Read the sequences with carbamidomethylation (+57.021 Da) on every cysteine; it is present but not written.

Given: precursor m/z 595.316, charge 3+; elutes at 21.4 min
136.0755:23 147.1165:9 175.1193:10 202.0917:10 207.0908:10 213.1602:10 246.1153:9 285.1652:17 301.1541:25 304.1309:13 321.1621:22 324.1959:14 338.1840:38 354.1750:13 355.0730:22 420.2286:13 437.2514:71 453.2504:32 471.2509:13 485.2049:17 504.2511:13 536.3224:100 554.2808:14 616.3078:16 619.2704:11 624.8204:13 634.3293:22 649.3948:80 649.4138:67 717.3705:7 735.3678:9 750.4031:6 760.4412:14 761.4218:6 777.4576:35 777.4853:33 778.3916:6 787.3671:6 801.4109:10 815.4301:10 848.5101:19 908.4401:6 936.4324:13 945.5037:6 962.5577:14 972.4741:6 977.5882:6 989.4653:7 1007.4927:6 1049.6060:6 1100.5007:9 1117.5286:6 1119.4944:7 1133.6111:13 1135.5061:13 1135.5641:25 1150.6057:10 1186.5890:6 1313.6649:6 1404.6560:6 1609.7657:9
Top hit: LGNSVYTSNAQLVVYR (prob. 99%)
Mods: none | Calculated mass: 1782.9264 Da | Share of listed intensity explained: 59% | Cleavages seen: 12 of 15 | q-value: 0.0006
Fragment matches:
136.0755 23 imm Y
147.1165 9 unknown
175.1193 10 y1
202.0917 10 unknown
207.0908 10 unknown
213.1602 10 int LV
246.1153 9 unknown
285.1652 17 unknown
301.1541 25 unknown
304.1309 13 unknown
321.1621 22 y2-NH3
324.1959 14 unknown
338.1840 38 y2
354.1750 13 b4-H2O
355.0730 22 unknown
420.2286 13 y3-NH3
437.2514 71 y3
453.2504 32 b5-H2O
471.2509 13 b5
485.2049 17 unknown
504.2511 13 unknown
536.3224 100 y4
554.2808 14 unknown
616.3078 16 b6-H2O
619.2704 11 unknown
624.8204 13 unknown
634.3293 22 b6
649.3948 80 y5
649.4138 67 unknown
717.3705 7 b7-H2O
735.3678 9 b7
750.4031 6 y13^2
760.4412 14 y6-NH3
761.4218 6 unknown
777.4576 35 y6
777.4853 33 unknown
778.3916 6 unknown
787.3671 6 unknown
801.4109 10 unknown
815.4301 10 unknown
848.5101 19 y7
908.4401 6 unknown
936.4324 13 b9
945.5037 6 y8-NH3
962.5577 14 y8
972.4741 6 unknown
977.5882 6 unknown
989.4653 7 b10-H2O
1007.4927 6 b10
1049.6060 6 unknown
1100.5007 9 unknown
1117.5286 6 b11-H2O
1119.4944 7 unknown
1133.6111 13 y10-NH3
1135.5061 13 unknown
1135.5641 25 unknown
1150.6057 10 y10
1186.5890 6 unknown
1313.6649 6 y11
1404.6560 6 unknown
1609.7657 9 unknown

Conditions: The study checks expression of a recombinant fusion protein (MPB70 C-terminal region with the SARS-CoV-2 spike receptor-binding domain) in Mycobacterium bovis BCG. Culture filtrate and cell lysate of parental BCG and recombinant BCG 70C-RBD were separated by SDS-PAGE, and bands near 40 and 60 kDa were analysed by LC-MS/MS. Sample details: organism: Mycobacterium bovis BCG; medium: Sauton medium; extract: SDS-PAGE gel band, in-gel trypsin digest. The proteins had been digested by trypsin. Run on TripleTOF 5600.